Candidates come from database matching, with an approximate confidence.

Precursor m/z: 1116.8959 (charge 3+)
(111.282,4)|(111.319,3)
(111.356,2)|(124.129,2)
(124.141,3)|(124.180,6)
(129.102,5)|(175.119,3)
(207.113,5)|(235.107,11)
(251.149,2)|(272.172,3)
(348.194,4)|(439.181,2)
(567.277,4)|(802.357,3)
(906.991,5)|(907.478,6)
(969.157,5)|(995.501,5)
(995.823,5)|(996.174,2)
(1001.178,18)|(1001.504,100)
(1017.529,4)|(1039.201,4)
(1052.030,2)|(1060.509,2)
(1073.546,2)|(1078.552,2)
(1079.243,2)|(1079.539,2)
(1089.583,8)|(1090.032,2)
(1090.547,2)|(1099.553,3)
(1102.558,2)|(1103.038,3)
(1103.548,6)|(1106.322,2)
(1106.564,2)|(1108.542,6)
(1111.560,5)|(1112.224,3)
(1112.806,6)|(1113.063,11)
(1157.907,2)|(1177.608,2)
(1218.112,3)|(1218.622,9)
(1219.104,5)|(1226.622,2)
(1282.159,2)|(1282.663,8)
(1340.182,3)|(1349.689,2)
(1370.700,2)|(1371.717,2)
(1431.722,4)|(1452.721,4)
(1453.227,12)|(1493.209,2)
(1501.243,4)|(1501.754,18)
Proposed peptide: SFLPPEDKGTVFCDIQLAPGATLGRTEQAMR - low
Fragment annotation:
y27++ iso1	1453.227
b2	235.107
y23++ iso1	1218.622
a2	207.113
y17++	906.991
y28++	1501.243
y27++	1452.721
b3	348.194
y23++	1218.112
y1	175.119
y24++	1282.159
b26-NH3++	1349.689

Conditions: The analysed material came from Akkermansia muciniphila ATCC BAA-835. Sample details: strain: MucT (ATCC BAA-835); material: cells; medium: basal medium; treatment: vehicle control; time: 12 h. The digest was prepared with trypsin. Which instrument and fragmentation? Orbitrap Exploris 480 and HCD.